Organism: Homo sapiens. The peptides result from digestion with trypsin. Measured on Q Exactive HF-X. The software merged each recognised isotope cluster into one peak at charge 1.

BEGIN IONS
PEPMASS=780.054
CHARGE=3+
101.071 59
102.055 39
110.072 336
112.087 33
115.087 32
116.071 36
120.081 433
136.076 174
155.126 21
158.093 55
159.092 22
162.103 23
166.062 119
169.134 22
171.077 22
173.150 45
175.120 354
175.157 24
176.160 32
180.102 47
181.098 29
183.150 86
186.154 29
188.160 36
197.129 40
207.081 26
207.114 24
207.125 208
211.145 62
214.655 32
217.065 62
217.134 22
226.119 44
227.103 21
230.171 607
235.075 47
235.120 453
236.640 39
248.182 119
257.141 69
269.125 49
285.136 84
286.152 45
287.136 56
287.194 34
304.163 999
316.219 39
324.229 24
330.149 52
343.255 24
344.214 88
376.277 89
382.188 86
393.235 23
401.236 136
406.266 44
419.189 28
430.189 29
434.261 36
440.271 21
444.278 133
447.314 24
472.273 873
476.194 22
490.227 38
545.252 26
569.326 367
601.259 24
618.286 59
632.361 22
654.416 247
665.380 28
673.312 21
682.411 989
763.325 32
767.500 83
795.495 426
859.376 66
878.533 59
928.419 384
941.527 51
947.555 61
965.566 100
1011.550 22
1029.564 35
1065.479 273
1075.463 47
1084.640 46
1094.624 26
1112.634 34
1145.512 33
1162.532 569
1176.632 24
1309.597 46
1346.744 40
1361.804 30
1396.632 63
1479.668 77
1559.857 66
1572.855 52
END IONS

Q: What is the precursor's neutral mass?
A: Subtract 1.00728 from the m/z and multiply the result by 3: 2337.140 Da.

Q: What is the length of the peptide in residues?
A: A total of 18 residues.

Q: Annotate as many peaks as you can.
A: 175.120 [y1 +R] | 304.163 [y2 +E] | 419.189 [y3 +D] | 490.227 [y4 +A] | 618.286 [y5 +Q] | 928.419 [y7 +FY] | 1065.479 [y8 +H] | 1162.532 [y9 +P] | 1309.597 [y10 +F] | 1396.632 [y11 +S] | 344.214 [b1 +[+229.1629]-N] | 401.236 [b2 +G] | 472.273 [b3 +A] | 569.326 [b4 +P] | 682.411 [b5 +I] | 795.495 [b6 +I] | 1029.564 [b8 +M[+15.9949]S] | 1176.632 [b9 +F] | 158.093 [y1-NH3] | 286.152 [y2-H2O] | 287.136 [y2-NH3] | 601.259 [y5-NH3] | 1145.512 [y9-NH3] | 1479.668 [y12-CH4SO] | 665.380 [b5-NH3] | 878.533 [b7-CH4SO] | 965.566 [b8-CH4SO] | 1011.550 [b8-H2O] | 1112.634 [b9-CH4SO] | 1346.744 [b11-CH4SO] | 316.219 [a1] | 444.278 [a3] | 654.416 [a5] | 767.500 [a6] | 183.150 [int(PI-CO)] | 207.081 [int(M[+15.9949]S-CO)] | 207.125 [int(PH-CO)] | 211.145 [int(PI)] | 217.065 [int(M[+15.9949]S-H2O)] | 226.119 [int(GAP)] | 235.075 [int(M[+15.9949]S)] | 235.120 [int(PH)] | 257.141 [int(HF-CO)] | 285.136 [int(HF)] | 324.229 [int(PII)] | 382.188 [int(FPH)] | 545.252 [int(PHFY)] | 673.312 [int(PHFYQ)] | 101.071 [Imm-Q] | 102.055 [Imm-E] | 110.072 [Imm-H] | 112.087 [Imm-R-NH3] | 120.081 [Imm-F] | 136.076 [Imm-Y] | 230.171 [cleaved tag]

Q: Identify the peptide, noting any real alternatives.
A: [+229.1629]-NGAPIIM[+15.9949]SFPHFYQADER
Match probability: 0.99

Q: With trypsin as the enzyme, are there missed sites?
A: Count: 0.

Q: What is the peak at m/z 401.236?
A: For m/z 401.236, the assignment is b2: the first 2 residues (NG), charge 1+.

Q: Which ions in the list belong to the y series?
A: y1, y2, y3, y4, y5, y7, y8, y9, y10 and y11.

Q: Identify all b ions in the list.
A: b1, b2, b3, b4, b5, b6, b8 and b9.